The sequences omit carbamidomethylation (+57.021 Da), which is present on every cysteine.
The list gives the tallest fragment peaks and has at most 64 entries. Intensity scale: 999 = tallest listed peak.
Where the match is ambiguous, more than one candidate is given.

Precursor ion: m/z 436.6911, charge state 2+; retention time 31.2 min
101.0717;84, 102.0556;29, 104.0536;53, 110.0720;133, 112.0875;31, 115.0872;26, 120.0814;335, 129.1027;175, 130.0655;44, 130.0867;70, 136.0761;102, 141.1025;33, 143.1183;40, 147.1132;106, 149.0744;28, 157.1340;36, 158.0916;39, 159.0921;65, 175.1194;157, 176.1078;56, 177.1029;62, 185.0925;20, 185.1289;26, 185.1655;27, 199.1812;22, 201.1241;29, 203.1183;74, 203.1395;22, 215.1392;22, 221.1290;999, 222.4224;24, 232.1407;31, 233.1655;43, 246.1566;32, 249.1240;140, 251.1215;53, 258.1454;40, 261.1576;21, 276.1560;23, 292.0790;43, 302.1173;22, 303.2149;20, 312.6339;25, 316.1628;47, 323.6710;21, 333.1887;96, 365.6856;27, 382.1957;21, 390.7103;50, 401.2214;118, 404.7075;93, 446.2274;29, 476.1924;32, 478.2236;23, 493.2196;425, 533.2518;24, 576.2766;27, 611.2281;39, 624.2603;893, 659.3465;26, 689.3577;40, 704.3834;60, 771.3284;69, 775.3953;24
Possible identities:
1. TFMCTGR (confidence 0.99)
PTMs: only the fixed ones | Molecular formula: C35H57N11O11S2 | Error: -0.5 ppm | Matched intensity: 60% | From protein: Delta(24)-sterol reductase (DHCR24, Q15392) | Taxon: Homo sapiens | Measured neutral mass: 871.368 Da | Residues the ladder does not order: none
Peaks accounted for: M immonium (104.0536) | R-17 immonium (112.0875) | F immonium (120.0814) | y1-17 (158.0916) | y1 (175.1194) | a2 (221.1290) | y2 (232.1407) | b2 (249.1240) | internal MC (292.0790) | y5^2 (312.6339) | y3-17 (316.1628) | y3 (333.1887) | y4-17 (476.1924) | y4 (493.2196) | y5 (624.2603) | y6 (771.3284)

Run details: The sample derives from Homo sapiens. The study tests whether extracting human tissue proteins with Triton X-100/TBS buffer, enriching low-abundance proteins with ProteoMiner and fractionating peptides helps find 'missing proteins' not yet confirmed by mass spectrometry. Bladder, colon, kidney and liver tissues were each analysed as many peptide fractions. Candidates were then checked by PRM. The sample: material: bladder tissue; method: LC-MS/MS, Q Exactive HF. Digestion protease: trypsin. For these spectra the fragmentation method was HCD.